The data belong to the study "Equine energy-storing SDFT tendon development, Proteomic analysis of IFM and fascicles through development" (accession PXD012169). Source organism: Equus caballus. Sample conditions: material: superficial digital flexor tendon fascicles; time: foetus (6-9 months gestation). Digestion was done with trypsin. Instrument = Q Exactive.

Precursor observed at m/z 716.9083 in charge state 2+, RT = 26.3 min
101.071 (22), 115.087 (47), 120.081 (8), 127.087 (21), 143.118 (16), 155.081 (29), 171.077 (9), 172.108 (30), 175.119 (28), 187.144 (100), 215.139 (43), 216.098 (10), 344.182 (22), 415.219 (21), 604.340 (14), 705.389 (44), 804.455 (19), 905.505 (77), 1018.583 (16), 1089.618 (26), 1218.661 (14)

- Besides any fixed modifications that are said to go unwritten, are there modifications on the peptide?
  Yes. Reportable: deamidation on Q3.

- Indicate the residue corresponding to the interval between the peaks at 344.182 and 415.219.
  Here the gap is 71.037, a match for alanine (A) with its residue mass of 71.037.

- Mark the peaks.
  a2 at 187.14, y8 at 905.51, y6 at 705.39, b2 at 215.14, y1 at 175.12, y10 at 1089.62, imm(Q) at 101.07, b3 at 344.18, b4 at 415.22, y7 at 804.46, y9 at 1018.58, y5 at 604.34, y11 at 1218.66, internal SQ at 216.10

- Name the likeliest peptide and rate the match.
  TLQ(deam)AITVTTLSQR
Estimated probability: 0.99